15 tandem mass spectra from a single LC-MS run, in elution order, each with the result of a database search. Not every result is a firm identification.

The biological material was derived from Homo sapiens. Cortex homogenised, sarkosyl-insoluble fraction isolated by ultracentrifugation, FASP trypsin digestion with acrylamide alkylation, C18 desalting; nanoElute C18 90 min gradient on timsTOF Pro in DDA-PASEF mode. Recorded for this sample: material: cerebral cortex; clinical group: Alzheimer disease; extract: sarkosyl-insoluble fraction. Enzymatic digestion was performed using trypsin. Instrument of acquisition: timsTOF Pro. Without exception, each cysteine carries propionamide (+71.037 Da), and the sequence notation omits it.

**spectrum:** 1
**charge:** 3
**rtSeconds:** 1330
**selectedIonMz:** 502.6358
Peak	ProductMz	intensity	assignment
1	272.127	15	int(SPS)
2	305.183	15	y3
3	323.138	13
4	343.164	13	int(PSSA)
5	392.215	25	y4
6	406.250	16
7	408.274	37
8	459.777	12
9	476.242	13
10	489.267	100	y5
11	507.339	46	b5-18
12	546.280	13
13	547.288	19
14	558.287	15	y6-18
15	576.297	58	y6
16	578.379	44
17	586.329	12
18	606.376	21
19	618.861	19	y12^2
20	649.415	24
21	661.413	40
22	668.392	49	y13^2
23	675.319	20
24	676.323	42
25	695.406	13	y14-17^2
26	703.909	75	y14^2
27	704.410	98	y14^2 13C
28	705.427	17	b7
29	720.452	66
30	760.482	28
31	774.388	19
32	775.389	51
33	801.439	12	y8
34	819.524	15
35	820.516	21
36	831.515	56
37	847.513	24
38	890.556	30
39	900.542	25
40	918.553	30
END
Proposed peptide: VAVVRT[Dehydrated]PPKSPSSAK
Estimated confidence: 0.75
Not ruled out: anything else [0.25]

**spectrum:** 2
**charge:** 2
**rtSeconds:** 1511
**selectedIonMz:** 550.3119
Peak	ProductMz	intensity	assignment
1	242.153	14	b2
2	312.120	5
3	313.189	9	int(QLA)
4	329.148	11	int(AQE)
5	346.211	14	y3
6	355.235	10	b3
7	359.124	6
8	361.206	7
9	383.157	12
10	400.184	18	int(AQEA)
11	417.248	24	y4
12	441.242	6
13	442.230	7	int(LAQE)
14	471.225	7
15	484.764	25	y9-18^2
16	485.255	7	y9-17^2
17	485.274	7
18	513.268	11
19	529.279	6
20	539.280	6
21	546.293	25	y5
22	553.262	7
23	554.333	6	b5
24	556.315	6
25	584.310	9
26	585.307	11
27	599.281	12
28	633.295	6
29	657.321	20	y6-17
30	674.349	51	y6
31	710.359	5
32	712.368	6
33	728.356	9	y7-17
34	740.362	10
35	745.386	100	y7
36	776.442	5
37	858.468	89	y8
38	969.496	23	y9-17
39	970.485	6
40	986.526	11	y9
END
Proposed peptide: LQLAQEAAQK
Estimated confidence: 0.99
Modified residues: none | Formula: C47H82N14O16 | Species: Homo sapiens | Specificity: one end was not made by the enzyme

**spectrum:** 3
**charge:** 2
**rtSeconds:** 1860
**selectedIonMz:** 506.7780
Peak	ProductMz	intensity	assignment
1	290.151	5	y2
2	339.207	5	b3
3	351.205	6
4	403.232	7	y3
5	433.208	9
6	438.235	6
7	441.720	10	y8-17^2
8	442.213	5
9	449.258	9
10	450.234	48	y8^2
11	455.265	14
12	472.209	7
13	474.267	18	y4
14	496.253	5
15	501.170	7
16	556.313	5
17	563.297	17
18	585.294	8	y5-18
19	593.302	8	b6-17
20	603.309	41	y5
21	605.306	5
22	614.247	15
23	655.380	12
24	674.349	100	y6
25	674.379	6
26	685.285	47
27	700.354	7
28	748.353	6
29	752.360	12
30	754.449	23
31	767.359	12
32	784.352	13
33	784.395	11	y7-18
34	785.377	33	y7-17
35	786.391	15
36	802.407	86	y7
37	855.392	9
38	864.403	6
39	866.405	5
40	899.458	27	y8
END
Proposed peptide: LPQAEALDR
Estimated confidence: 0.99
Modified residues: none | Formula: C43H73N13O15 | Species: Homo sapiens | Specificity: one end was not made by the enzyme

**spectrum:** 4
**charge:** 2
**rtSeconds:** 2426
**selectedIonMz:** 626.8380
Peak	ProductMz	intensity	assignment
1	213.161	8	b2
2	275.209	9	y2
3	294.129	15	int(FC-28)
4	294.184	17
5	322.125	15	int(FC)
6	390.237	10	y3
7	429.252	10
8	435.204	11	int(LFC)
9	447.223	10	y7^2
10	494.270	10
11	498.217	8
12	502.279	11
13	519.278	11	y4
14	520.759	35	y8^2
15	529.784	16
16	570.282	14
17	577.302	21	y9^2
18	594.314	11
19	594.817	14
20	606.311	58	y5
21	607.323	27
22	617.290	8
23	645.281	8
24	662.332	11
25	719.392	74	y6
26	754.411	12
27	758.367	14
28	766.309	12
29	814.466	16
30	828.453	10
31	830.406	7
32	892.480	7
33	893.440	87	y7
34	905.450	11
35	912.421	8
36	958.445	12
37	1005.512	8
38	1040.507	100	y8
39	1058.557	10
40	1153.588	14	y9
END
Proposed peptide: VLFCLSEDKK
Estimated confidence: 0.99
Modified residues: only the fixed ones | Formula: C56H93N13O17S | Species: Homo sapiens | Specificity: one end was not made by the enzyme

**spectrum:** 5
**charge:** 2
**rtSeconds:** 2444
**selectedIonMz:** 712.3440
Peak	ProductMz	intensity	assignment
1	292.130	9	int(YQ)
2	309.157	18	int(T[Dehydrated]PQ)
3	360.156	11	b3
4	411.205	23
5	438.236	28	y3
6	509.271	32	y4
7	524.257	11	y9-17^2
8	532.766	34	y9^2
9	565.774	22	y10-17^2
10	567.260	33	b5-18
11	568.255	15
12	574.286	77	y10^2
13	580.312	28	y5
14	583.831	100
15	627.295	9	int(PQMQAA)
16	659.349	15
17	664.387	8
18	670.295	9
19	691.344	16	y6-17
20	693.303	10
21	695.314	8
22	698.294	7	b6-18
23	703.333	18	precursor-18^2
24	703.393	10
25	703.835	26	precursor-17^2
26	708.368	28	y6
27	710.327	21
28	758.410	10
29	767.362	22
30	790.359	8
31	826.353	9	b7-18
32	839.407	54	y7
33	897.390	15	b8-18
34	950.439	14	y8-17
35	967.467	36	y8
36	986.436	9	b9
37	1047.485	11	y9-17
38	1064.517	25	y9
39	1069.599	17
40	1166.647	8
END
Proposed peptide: EFT[Dehydrated]PQMQAAYQK
Estimated confidence: 0.85
Not ruled out: anything else [0.15]
Modified residues: dehydration on T3 | Formula: C64H94N16O19S | Species: Homo sapiens

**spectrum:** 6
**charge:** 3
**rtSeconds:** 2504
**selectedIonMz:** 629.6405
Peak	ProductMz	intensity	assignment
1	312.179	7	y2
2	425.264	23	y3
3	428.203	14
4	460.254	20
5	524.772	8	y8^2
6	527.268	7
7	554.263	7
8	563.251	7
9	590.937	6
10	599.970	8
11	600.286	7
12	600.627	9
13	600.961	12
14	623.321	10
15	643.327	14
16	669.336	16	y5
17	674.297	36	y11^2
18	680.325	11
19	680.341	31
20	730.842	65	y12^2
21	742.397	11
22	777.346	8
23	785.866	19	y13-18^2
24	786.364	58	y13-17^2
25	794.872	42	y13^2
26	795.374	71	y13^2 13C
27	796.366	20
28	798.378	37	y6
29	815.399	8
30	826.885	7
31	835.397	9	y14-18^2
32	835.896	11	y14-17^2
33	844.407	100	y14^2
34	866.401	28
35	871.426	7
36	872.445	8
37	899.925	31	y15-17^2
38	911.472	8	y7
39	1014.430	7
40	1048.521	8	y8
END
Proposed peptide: AQVQLDS[Dehydrated]DHLEEDIHR
Estimated confidence: 0.30
Not ruled out: AQVQLD[Dehydrated]SDHLEEDIHR [0.30]; AQVQLDSD[Dehydrated]HLEEDIHR [0.30]
The peaks do not settle the modification site.
Species: Homo sapiens

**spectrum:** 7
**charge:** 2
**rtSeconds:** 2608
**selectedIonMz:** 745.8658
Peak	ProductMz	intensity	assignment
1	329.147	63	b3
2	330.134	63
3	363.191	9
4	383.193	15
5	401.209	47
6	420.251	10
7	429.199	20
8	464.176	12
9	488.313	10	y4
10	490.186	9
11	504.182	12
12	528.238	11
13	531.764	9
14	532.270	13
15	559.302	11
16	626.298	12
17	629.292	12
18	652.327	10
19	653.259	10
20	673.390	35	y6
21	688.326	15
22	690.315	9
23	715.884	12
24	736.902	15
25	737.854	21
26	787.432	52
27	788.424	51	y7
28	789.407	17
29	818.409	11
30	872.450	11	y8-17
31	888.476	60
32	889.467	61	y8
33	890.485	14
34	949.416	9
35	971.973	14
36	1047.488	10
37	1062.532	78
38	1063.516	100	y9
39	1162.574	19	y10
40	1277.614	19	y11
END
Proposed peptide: VNDVCTN[Deamidated]GQDLIK
Estimated confidence: 0.80
Not ruled out: anything else [0.20]

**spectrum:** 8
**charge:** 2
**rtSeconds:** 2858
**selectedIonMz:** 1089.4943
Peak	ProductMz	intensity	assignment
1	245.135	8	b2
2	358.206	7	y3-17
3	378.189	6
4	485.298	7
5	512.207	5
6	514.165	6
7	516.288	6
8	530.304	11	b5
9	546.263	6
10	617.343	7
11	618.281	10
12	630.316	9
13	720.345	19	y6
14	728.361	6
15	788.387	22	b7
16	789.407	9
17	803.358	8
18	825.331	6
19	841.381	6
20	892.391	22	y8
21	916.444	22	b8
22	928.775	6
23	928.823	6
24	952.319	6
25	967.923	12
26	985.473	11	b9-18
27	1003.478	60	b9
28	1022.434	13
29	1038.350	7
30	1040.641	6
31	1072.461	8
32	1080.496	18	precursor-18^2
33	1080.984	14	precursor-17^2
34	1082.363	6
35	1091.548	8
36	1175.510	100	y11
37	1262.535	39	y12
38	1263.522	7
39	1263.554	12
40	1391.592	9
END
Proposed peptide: MLLATEEQSPGEGDGNCVTR
Estimated confidence: 0.90
Modified residues: only the fixed ones | Formula: C87H144N26O35S2 | Species: Homo sapiens | Specificity: one end was not made by the enzyme

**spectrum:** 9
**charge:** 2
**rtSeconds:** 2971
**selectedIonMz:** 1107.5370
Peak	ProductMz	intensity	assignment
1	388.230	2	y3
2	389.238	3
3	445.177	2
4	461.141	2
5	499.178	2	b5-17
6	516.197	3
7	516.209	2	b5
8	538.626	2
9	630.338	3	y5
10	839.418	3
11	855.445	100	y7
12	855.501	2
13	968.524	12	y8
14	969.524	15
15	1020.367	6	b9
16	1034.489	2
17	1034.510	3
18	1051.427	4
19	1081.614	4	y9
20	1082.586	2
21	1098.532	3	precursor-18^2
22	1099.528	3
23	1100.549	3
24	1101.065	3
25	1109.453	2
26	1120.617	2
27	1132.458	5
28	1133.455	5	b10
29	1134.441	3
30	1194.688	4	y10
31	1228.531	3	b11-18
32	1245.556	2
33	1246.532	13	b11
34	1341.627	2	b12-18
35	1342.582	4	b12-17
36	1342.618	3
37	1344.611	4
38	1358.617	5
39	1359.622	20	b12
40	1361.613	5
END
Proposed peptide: NTNDAN[Deamidated]SCQIIIPQNQVNR
Estimated confidence: 0.45
Not ruled out: NTNDANSCQ[Deamidated]IIIPQNQVNR [0.20]; N[Deamidated]TNDANSCQIIIPQNQVNR [0.15]; NTN[Deamidated]DANSCQIIIPQNQVNR [0.10]
The peaks do not settle the modification site.

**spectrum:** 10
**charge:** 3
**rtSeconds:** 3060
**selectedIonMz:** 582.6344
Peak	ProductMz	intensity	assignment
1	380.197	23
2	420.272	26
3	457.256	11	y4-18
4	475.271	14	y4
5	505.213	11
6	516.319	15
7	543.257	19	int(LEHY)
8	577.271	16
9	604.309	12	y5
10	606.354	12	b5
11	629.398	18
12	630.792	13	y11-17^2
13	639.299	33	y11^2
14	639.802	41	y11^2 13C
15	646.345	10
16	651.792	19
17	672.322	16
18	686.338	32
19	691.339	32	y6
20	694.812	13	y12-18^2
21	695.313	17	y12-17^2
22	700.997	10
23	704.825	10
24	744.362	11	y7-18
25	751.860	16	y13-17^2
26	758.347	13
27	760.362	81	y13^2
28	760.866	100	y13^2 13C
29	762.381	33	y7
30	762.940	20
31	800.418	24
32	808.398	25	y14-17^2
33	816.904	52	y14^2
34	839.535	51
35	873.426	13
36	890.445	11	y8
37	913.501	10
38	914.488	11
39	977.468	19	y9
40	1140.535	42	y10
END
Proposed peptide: IILEHYSQASEWAAK
Estimated confidence: 0.99
Modified residues: none | Formula: C80H120N20O24 | Species: Homo sapiens | Specificity: one end was not made by the enzyme

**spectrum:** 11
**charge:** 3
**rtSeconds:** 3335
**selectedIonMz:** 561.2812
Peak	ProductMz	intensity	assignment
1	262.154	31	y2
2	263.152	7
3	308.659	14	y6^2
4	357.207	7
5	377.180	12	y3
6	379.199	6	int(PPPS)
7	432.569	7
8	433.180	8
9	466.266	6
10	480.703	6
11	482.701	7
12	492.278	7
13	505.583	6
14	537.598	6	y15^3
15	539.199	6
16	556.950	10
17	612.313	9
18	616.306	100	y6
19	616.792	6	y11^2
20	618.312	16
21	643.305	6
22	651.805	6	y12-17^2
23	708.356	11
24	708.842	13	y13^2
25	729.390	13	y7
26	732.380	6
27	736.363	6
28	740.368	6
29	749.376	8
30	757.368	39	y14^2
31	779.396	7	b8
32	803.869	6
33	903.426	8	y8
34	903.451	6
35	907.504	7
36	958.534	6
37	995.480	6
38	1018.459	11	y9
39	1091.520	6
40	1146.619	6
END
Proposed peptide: APPPSLTDCIGT[Dehydrated]VDSR
Estimated confidence: 0.85
Not ruled out: anything else [0.15]
Modified residues: dehydration on T12 | Formula: C71H116N20O25S | Species: Homo sapiens

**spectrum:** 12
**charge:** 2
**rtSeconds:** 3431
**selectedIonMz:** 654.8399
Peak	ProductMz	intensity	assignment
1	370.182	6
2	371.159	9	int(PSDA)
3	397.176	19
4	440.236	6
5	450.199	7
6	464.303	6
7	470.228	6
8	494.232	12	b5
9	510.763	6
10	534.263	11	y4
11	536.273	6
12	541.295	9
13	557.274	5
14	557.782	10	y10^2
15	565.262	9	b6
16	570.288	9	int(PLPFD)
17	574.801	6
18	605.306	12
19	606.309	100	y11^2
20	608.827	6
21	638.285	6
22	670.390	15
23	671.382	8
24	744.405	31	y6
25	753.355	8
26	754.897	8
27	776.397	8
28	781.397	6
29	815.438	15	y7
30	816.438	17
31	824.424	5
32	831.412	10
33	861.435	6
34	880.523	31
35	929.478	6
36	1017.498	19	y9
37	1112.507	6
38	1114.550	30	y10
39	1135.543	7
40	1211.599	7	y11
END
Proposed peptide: PPPSDAPLPFDR
Estimated confidence: 0.99
Modified residues: none | Formula: C60H89N15O18 | Species: Homo sapiens | Specificity: one end was not made by the enzyme

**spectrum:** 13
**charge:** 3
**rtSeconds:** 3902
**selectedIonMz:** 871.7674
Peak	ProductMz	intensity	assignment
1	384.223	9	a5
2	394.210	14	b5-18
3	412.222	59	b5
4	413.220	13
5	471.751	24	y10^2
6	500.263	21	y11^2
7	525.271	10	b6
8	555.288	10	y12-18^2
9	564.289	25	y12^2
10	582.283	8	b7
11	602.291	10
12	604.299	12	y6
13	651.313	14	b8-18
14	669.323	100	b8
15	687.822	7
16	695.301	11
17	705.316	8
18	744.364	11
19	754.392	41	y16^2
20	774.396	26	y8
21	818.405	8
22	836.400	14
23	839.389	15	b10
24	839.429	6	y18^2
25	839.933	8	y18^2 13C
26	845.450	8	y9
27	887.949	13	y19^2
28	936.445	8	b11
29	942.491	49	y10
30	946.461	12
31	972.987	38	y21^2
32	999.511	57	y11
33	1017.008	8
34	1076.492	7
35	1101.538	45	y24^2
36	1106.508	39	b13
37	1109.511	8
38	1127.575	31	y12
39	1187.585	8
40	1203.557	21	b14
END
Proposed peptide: GPSGLP[Oxidation]GSP[Oxidation]GPP[Oxidation]GPP[Oxidation]GIQGPAGLDGLDGK
Estimated confidence: 0.70
Not ruled out: anything else [0.30]

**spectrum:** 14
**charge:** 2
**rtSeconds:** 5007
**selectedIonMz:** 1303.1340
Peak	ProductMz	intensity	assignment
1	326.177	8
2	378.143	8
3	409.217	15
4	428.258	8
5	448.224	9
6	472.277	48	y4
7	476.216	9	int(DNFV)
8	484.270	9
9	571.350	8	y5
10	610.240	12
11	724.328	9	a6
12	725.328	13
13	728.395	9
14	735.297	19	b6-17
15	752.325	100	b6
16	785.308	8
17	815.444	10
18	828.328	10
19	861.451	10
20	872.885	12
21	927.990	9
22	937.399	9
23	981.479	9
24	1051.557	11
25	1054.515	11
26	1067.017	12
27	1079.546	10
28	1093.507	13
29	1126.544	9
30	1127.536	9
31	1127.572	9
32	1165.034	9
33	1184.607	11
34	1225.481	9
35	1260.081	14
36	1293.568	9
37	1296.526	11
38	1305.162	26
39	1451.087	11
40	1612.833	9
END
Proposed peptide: FEDNFVPEISVTTPSQNEVPEVK
Estimated confidence: 0.60
Not ruled out: anything else [0.40]

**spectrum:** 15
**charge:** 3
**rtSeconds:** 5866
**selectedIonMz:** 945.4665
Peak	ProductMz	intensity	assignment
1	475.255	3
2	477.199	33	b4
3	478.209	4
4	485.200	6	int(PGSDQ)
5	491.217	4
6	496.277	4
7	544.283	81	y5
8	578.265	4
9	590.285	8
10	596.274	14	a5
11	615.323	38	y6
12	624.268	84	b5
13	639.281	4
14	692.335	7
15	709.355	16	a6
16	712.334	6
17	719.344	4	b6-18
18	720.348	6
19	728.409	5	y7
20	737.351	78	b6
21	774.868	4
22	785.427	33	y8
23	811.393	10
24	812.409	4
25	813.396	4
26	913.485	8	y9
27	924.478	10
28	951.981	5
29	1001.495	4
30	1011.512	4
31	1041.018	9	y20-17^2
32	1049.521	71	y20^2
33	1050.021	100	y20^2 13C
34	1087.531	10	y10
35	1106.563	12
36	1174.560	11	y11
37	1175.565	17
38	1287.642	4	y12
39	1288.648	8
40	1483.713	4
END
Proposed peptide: DVFDFIPGSDQLNVISCQGLAPSQGR
Estimated confidence: 0.90
Modified residues: only the fixed ones | Formula: C123H192N34O41S | Species: Homo sapiens